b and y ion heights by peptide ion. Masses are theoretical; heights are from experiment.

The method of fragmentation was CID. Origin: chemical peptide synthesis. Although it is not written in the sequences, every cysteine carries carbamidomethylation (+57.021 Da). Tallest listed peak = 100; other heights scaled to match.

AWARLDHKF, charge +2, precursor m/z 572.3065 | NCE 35
166.086 1 y1
258.124 1 b2
294.181 9 y2
329.161 1 b3
330.179 1 y5^2
408.230 1 y6^2
425.720 6 b7^2
431.240 16 y3
485.262 1 b4
489.767 100 b8^2
546.267 2 y4
598.346 1 b5
659.351 1 y5
713.373 27 b6
815.452 1 y6
850.432 20 b7
886.489 1 y7
978.527 4 b8

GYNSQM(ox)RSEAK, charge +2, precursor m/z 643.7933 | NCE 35
218.150 22 y2
369.184 3 y6^2
422.167 13 b4
427.185 3 b7^2
434.225 18 y4
476.729 20 y8^2
550.226 9 b5
570.741 20 b10^2
590.326 47 y5
615.283 3 y10^2
737.361 14 y6
853.362 7 b7
865.420 5 y7
940.394 9 b8
952.452 11 y8
1066.495 3 y9
1069.437 100 b9
1140.474 52 b10

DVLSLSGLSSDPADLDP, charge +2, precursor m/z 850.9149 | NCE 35
328.187 5 b3
344.182 3 y3
415.219 3 b4
459.209 11 y4
528.303 3 b5
530.246 4 y5
615.335 18 b6
627.298 72 y6
672.356 8 b7
742.325 17 y7
785.440 100 b8
829.357 43 y8
872.472 9 b9
916.389 40 y9
1029.474 3 y10
1074.531 20 b11
1086.495 5 y11
1171.584 3 b12
1173.527 18 y12
1242.621 2 b13
1286.611 9 y13
1357.648 7 b14
1373.643 21 y14
1470.732 49 b15
1585.759 67 b16
1585.796 67 y16

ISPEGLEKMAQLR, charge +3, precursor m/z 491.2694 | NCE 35
175.119 1 y1
201.123 14 b2
244.153 1 y4^2
288.203 1 y2
298.176 1 b3
309.673 1 y5^2
373.721 1 y6^2
416.262 1 y3
427.219 1 b4
427.735 1 b8^2
438.242 1 y7^2
484.240 1 b5
487.299 1 y4
493.255 1 b9^2
523.295 2 y9^2
528.773 1 b10^2
587.816 1 y10^2
592.803 1 b11^2
597.324 1 b6
618.339 1 y5
636.342 100 y11^2
649.345 2 b12^2
679.858 19 y12^2
726.367 1 b7
746.434 1 y6
854.462 1 b8
875.477 1 y7
985.502 1 b9
1045.582 1 y9

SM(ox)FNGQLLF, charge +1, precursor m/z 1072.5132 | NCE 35
382.143 1 b3
392.254 1 y3
496.186 4 b4
520.313 1 y4
553.208 3 b5
577.334 2 y5
681.266 12 b6
691.377 4 y6
794.350 38 b7
838.446 12 y7
907.434 100 b8
985.481 1 y8

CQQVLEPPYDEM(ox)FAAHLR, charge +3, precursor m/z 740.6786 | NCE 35
213.135 1 y3^2
248.653 1 y4^2
284.172 1 y5^2
288.203 1 y2
289.096 9 b2
357.706 1 y6^2
417.155 12 b3
425.262 3 y3
431.224 1 y7^2
495.745 1 y8^2
496.299 3 y4
516.224 13 b4
553.258 1 y9^2
567.336 2 y5
629.308 6 b5
634.790 1 y10^2
683.316 3 y11^2
714.405 4 y6
731.843 100 y12^2
758.350 9 b6
796.364 20 y13^2
852.906 65 y14^2
855.403 1 b7
861.440 1 y7
902.440 32 y15^2
952.456 1 b8
966.470 38 y16^2
966.916 38 b16^2
990.483 2 y8
1023.458 2 b17^2
1030.499 1 y17^2
1105.510 1 y9
1115.519 1 b9
1230.546 1 b10
1268.573 1 y10
1359.589 1 b11
1365.626 1 y11
1462.678 2 y12
1591.721 1 y13

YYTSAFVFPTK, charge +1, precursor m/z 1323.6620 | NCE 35
428.182 9 b3
492.282 100 y4
515.214 1 b4
586.251 6 b5
591.350 36 y5
733.319 18 b6
738.419 43 y6
809.456 17 y7
832.388 28 b7
896.488 17 y8
979.456 38 b8
997.535 28 y9
1076.509 3 b9
1160.599 5 y10
1177.556 4 b10

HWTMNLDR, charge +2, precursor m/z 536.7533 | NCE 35
175.119 6 y1
278.620 1 b4^2
290.146 1 y2
324.146 52 b2
335.642 1 b5^2
375.184 1 y6^2
403.230 1 y3
425.193 3 b3
468.224 5 y7^2
517.273 4 y4
556.234 1 b4
648.313 14 y5
670.277 1 b5
749.361 100 y6
783.361 2 b6
898.388 11 b7
935.440 48 y7